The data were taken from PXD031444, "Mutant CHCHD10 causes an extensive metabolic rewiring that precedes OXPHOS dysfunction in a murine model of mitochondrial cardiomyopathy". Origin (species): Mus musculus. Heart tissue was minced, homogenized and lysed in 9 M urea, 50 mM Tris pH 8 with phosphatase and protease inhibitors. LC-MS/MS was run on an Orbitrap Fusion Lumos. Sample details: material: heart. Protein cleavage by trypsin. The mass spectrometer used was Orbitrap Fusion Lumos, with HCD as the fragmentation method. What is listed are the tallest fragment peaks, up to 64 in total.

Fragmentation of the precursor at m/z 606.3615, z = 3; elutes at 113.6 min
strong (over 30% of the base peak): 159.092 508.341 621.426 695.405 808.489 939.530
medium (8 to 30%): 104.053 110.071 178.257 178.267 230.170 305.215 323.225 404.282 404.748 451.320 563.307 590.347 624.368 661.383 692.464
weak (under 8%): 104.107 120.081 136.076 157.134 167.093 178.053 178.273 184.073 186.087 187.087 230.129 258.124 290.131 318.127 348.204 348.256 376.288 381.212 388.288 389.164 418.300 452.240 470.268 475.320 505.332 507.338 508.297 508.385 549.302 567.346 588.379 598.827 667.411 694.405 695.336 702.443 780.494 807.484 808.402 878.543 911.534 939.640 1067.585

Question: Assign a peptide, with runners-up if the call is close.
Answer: [+304.2071]-VYGALMWALGK[+304.2071] (prob. 0.99)

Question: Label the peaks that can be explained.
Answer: M immonium = 104.053 | Y immonium = 136.076 | W immonium = 159.092 | internal WA-CO = 230.129 | internal WA = 258.124 | internal MW-CO = 290.131 | tag ion = 305.215 | internal MW = 318.127 | a1 = 376.288 | internal MWA = 389.164 | b1 = 404.282 | y1 = 451.320 | y2 = 508.341 | b2 = 567.346 | y3 = 621.426 | b3 = 624.368 | a4 = 667.411 | y4 = 692.464 | b4 = 695.405 | a5 = 780.494 | b5 = 808.489 | y5 = 878.543 | a6 = 911.534 | b6 = 939.530

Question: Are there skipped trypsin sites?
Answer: None present.